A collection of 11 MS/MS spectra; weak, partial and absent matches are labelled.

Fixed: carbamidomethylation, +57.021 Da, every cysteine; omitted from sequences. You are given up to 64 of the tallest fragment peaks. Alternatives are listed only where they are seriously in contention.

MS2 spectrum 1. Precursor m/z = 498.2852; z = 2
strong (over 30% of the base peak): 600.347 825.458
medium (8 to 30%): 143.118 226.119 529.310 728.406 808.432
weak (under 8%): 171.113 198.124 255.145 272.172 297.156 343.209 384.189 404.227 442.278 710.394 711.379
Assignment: GIPQASVAPR, 0.99
PTMs: none; Monoisotopic mass: 994.5560 Da; Bonds covered: 7 of 9; Residues whose order the peaks leave open: G1-I2, P9-R10
Peak labels: 272.17 y2 +PR, 343.21 y3 +A, 442.28 y4 +V, 529.31 y5 +S, 600.35 y6 +A, 728.41 y7 +Q, 825.46 y8 +P, 171.11 b2 +GI, 255.15 y2-NH3, 710.39 y7-H2O, 711.38 y7-NH3, 808.43 y8-NH3, 404.23 y8-H2O 2+, 143.12 a2, 198.12 internal-PQ-CO, 226.12 internal-PQ, 297.16 internal-PQA, 384.19 internal-PQAS

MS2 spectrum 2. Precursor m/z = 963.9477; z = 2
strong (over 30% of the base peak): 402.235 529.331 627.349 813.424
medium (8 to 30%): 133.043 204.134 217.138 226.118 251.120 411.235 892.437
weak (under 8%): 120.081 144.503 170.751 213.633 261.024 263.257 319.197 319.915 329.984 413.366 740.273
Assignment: MFCNDYGLLWPQPTGK, 0.90
PTMs: only the fixed ones; Monoisotopic mass: 1925.8804 Da; Bonds covered: 4 of 15; Residues whose order the peaks leave open: M1-L9, P11-Q12, P13-T14, G15-K16
Peak labels: 204.13 y2 +GK, 402.24 y4 +PT, 627.35 y6 +PQ, 813.42 y7 +W, 251.12 a2, 226.12 internal-PQ, 120.08 immonium F, 133.04 immonium C(cam)

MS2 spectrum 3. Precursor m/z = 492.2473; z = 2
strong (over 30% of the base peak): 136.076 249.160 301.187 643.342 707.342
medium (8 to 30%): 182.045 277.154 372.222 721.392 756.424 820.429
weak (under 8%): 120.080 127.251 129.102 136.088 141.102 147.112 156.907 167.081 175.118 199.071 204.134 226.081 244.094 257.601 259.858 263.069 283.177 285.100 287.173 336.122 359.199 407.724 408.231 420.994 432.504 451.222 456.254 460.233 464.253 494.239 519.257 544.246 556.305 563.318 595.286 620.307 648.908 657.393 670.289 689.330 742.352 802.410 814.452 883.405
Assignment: YLSTM[Oxidation]APGK, 0.99
PTMs: oxidation on M5; Monoisotopic mass: 982.4794 Da; Bonds covered: 8 of 8; Residues whose order the peaks leave open: none
Peak labels: 147.11 y1 +K, 204.13 y2 +G, 301.19 y3 +P, 372.22 y4 +A, 519.26 y5 +M[Oxidation], 620.31 y6 +T, 707.34 y7 +S, 820.43 y8 +L, 277.15 b2 +YL, 129.10 y1-H2O, 283.18 y3-H2O, 556.31 y6-CH4SO, 643.34 y7-CH4SO, 689.33 y7-H2O, 756.42 y8-CH4SO, 802.41 y8-H2O, 249.16 a2, 336.12 internal-STM[Oxidation], 136.08 immonium Y

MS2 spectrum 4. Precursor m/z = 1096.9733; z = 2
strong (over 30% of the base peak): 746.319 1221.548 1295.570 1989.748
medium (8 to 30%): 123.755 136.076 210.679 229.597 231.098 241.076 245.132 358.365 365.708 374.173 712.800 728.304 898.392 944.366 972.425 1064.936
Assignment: TEEEKEPEPPEPFEYLDD, 0.60; or something else, 0.40
Peak labels: 898.39 y7, 1221.55 y10 +PPE, 231.10 b2 +TE, 746.32 b6, 972.43 b8 +PE, 1295.57 b11 +PPE, 728.30 b6-H2O, 245.13 internal-PF, 374.17 internal-EPF, 136.08 immonium Y

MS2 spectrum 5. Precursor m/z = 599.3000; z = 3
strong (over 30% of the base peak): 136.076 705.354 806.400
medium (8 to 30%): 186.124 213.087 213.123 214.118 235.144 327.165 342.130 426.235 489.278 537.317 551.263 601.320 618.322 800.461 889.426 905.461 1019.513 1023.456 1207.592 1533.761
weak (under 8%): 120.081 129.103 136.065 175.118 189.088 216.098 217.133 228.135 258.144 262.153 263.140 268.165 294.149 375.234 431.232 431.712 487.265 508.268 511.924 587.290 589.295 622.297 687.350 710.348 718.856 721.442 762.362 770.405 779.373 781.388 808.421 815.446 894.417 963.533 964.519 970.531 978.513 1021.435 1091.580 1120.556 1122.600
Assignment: [Acetyl]-AVNVYSTNVTSENLSR, 0.99
PTMs: acetylation on the N-terminus; Monoisotopic mass: 1794.8748 Da; Bonds covered: 14 of 15; Residues whose order the peaks leave open: A1-V2
Peak labels: 175.12 y1 +R, 262.15 y2 +S, 375.23 y3 +L, 489.28 y4 +N, 618.32 y5 +E, 705.35 y6 +S, 806.40 y7 +T, 905.46 y8 +V, 1019.51 y9 +N, 1120.56 y10 +T, 1207.59 y11 +S, 213.12 b2 +[Acetyl]-AV, 327.17 b3 +N, 426.24 b4 +V, 589.30 b5 +Y, 687.35 y6-H2O, 186.12 internal-VN-CO, 189.09 internal-ST, 214.12 internal-VN, 216.10 internal-TN, 228.14 internal-NL, 235.14 internal-VY-CO, 263.14 internal-VY, 136.08 immonium Y

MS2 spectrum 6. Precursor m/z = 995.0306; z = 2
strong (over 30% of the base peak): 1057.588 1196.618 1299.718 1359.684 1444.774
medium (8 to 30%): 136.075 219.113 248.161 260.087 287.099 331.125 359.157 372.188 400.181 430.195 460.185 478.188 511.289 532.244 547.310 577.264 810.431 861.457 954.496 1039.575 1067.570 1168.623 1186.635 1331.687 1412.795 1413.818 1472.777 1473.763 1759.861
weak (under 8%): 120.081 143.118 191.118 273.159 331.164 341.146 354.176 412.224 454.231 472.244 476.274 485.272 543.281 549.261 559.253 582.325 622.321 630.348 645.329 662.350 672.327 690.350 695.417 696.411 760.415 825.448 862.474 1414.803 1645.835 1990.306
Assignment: FASGDVILEPVTNVALDTK, 0.99
PTMs: none; Monoisotopic mass: 1988.0466 Da; Bonds covered: 11 of 18; Residues whose order the peaks leave open: F1-A2, S3-D5, P10-V11, N13-V14, L16-D17, T18-K19
Peak labels: 248.16 y2 +TK, 476.27 y4 +LD, 547.31 y5 +A, 760.42 y7 +NV, 861.46 y8 +T, 1057.59 y10 +PV, 1186.64 y11 +E, 1299.72 y12 +L, 1412.80 y13 +I, 219.11 b2 +FA, 478.19 b5 +SGD, 577.26 b6 +V, 690.35 b7 +I, 1039.58 y10-H2O, 1168.62 y11-H2O, 460.19 b5-H2O, 559.25 b6-H2O, 672.33 b7-H2O, 191.12 a2, 662.35 a7, 260.09 internal-SGD, 331.13 internal-ASGD, 359.16 internal-SGDV, 511.29 internal-PVTNV, 582.33 internal-PVTNVA, 120.08 immonium F

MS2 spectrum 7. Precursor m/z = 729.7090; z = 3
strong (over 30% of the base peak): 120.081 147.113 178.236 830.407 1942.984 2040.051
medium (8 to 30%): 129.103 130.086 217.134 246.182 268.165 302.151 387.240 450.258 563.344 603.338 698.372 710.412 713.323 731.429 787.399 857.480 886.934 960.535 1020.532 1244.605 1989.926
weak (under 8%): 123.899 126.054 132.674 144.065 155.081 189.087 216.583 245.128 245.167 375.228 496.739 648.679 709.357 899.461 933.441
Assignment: FPGLLSHQESMTQKIDEVK, 0.99
PTMs: none; Monoisotopic mass: 2186.1042 Da; Bonds covered: 11 of 18; Residues whose order the peaks leave open: S6-M11, T12-Q13, I15-D16
Peak labels: 147.11 y1 +K, 246.18 y2 +V, 375.23 y3 +E, 603.34 y5 +ID, 731.43 y6 +K, 960.54 y8 +TQ, 830.41 y14 2+, 886.93 y15 2+ +L, 1942.98 y17 +GL, 2040.05 y18 +P, 1020.53 y18 2+, 245.13 b2 +FP, 302.15 b3 +G, 129.10 y1-H2O, 130.09 y1-NH3, 709.36 y12-H2O 2+, 496.74 b9-NH3 2+, 217.13 a2, 155.08 internal-PG, 268.17 internal-PGL, 120.08 immonium F

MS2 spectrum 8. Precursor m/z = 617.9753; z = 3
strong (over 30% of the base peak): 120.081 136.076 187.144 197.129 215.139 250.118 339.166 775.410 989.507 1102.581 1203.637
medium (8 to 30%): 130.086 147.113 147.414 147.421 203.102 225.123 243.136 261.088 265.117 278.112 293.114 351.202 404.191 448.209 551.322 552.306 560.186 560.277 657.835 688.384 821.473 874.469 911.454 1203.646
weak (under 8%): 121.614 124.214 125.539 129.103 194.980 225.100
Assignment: ELNYETLDVSHSLGFK, 0.99
PTMs: none; Monoisotopic mass: 1850.9050 Da; Bonds covered: 10 of 15; Residues whose order the peaks leave open: E1-L2, N3-E5, S12-L13, G14-F15
Peak labels: 147.11 y1 +K, 351.20 y3 +GF, 551.32 y5 +SL, 688.38 y6 +H, 775.41 y7 +S, 874.47 y8 +V, 989.51 y9 +D, 1102.58 y10 +L, 1203.64 y11 +T, 243.14 b2 +EL, 129.10 y1-H2O, 130.09 y1-NH3, 657.84 y12-H2O 2+, 225.12 b2-H2O, 339.17 b3-H2O, 215.14 a2, 225.10 internal-SH, 250.12 internal-NY-CO, 265.12 internal-YE-CO, 278.11 internal-NY, 293.11 internal-YE, 120.08 immonium F, 136.08 immonium Y

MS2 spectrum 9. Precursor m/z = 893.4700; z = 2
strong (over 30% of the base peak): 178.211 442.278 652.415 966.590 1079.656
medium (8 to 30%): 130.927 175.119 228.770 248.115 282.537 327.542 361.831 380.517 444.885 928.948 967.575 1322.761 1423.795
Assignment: SQM[Oxidation]TGWLGSGIPIPGLR, 0.90
PTMs: oxidation on M3; Monoisotopic mass: 1784.9243 Da; Bonds covered: 6 of 16; Residues whose order the peaks leave open: S1-M3, G5-W6, L7-I11, P12-I13, P14-L16
Peak labels: 175.12 y1 +R, 442.28 y4 +PGL, 652.42 y6 +PI, 1079.66 y11, 1322.76 y13 +GW, 1423.80 y14 +T

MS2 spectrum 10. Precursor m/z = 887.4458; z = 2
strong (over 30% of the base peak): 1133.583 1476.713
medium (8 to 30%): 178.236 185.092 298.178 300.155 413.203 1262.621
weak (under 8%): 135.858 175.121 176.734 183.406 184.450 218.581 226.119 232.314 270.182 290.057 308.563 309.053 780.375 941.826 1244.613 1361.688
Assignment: [Acetyl]-AAIDVEPQKMETLMR, 0.99
PTMs: acetylation on the N-terminus; Monoisotopic mass: 1772.8801 Da; Bonds covered: 7 of 14; Residues whose order the peaks leave open: A1-A2, P7-K9, M10-M14
Peak labels: 175.12 y1 +R, 780.38 y6, 1133.58 y9 +PQK, 1262.62 y10 +E, 1361.69 y11 +V, 1476.71 y12 +D, 185.09 b2 +[Acetyl]-AA, 298.18 b3 +I, 413.20 b4 +D, 1244.61 y10-H2O, 270.18 a3, 226.12 internal-PQ, 300.16 internal-AID

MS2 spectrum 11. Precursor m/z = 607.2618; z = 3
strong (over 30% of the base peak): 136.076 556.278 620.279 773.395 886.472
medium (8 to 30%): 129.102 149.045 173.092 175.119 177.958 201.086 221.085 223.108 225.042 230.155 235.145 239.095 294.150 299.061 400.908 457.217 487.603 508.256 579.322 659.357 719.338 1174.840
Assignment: EKGDEEYSYVYYM[Oxidation]K, 0.90
PTMs: oxidation on M13; Monoisotopic mass: 1818.7658 Da; Bonds covered: 4 of 13; Residues whose order the peaks leave open: E1-Y9, M13-K14
Peak labels: 294.15 y2 +M[Oxidation]K, 457.22 y3 +Y, 620.28 y4 +Y, 719.34 y5 +V, 129.10 y1-H2O, 556.28 y4-CH4SO, 136.08 immonium Y

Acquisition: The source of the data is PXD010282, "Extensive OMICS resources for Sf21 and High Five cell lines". Species in the dataset: Spodoptera frugiperda and Trichoplusia ni. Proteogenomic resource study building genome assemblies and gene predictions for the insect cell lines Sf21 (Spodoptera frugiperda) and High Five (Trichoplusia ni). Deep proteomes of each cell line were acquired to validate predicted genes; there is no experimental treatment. Proteins were proteolysed with trypsin. Note that fragments of known charge are reported as if singly charged.